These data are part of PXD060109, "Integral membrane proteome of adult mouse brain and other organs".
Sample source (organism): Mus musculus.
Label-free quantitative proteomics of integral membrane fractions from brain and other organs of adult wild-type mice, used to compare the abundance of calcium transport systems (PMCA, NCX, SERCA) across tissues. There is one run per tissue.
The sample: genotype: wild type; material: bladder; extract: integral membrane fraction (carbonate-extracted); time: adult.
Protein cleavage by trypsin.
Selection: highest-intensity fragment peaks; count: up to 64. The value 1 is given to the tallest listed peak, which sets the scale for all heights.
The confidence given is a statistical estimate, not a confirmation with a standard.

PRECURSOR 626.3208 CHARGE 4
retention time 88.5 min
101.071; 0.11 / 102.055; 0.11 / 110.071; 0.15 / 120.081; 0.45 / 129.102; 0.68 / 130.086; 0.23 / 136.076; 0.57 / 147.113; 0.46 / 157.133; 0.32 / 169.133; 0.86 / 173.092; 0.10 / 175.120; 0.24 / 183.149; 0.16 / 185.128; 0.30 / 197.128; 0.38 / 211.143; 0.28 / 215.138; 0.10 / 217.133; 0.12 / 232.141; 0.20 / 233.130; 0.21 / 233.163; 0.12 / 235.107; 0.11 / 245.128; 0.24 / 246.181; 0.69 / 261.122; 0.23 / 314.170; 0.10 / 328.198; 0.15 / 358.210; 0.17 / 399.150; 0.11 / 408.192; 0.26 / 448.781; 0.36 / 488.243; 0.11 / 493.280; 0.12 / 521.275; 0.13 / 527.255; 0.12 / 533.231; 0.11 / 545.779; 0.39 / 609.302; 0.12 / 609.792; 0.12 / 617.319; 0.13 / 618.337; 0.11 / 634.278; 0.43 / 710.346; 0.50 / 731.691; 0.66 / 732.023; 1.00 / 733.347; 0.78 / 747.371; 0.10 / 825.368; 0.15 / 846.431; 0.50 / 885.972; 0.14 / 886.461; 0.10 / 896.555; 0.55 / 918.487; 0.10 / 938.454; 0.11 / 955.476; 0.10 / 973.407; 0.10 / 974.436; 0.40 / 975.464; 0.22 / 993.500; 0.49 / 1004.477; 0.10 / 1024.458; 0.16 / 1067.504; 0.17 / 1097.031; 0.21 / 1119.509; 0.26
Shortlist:
- IPVPE(cam)DKYTALVDQEEKEDVK	0.15
- IPVPEDK(cam)YTALVDQEEKEDVK	0.10
- IPVPED(cam)KYTALVDQEEKEDVK	0.10
- something unlisted	0.65
Identified fragments, assuming the first:
147.113,y(1)
246.181,y(2)
618.337,y(5)
1004.477,y(8)
1119.509,y(9)
609.792,y(10)^2+
955.476,y(16)^2+
1097.031,y(18)^2+
731.691,y(18)^3+
211.143,b(2)
129.102,y(1)-H2O
130.086,y(1)-NH3
183.149,a(2)
399.150,internal PE(cam)D
101.071,immonium Q
102.055,immonium E
136.076,immonium Y
732.023,y(18)^3+ M+1